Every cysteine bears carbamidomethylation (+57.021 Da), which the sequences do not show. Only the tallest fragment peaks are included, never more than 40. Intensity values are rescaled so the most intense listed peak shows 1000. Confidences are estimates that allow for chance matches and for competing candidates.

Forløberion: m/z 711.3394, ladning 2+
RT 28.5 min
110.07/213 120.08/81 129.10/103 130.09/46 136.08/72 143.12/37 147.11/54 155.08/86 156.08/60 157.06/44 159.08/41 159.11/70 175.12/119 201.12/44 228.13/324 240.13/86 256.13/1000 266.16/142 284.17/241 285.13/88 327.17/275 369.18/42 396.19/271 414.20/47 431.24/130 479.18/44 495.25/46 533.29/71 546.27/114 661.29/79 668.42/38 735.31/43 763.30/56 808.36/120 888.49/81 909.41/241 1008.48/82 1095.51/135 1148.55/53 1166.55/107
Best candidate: (+27.99)-GAVASVTFDDFHK
Probability correct: 90%
Theoretical neutral mass: 1420.6623 Da | Backbone bonds with an ion: 11 of 12 | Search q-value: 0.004 | Neutral mass: 1420.664 Da
Identified fragments: {"147.11": "y1", "284.17": "y2", "431.24": "y3", "546.27": "y4", "661.29": "y5", "808.36": "y6", "909.41": "y7", "1008.48": "y8", "1095.51": "y9", "1166.55": "y10", "157.06": "b2", "256.13": "b3", "327.17": "b4", "414.20": "b5", "129.10": "y1-H2O", "130.09": "y1-NH3", "266.16": "y2-H2O", "1148.55": "y10-H2O", "396.19": "b5-H2O", "495.25": "b6-H2O", "228.13": "a3", "159.08": "internal AS", "201.12": "internal VT", "285.13": "internal FH", "479.18": "internal TFDD", "110.07": "immonium H", "120.08": "immonium F"}

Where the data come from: Derived from Mus musculus. Differentiated mouse C2C12 myotubes were pulse-labelled with heavy SILAC amino acids for 6 or 7 hours. Mitochondrial complexes were separated by blue native PAGE and the gel was cut into 48 slices, to measure protein exchange rates within mitochondrial complexes. The protein sample was treated with trypsin for digestion. MS/MS on Q Exactive, fragmentation by HCD.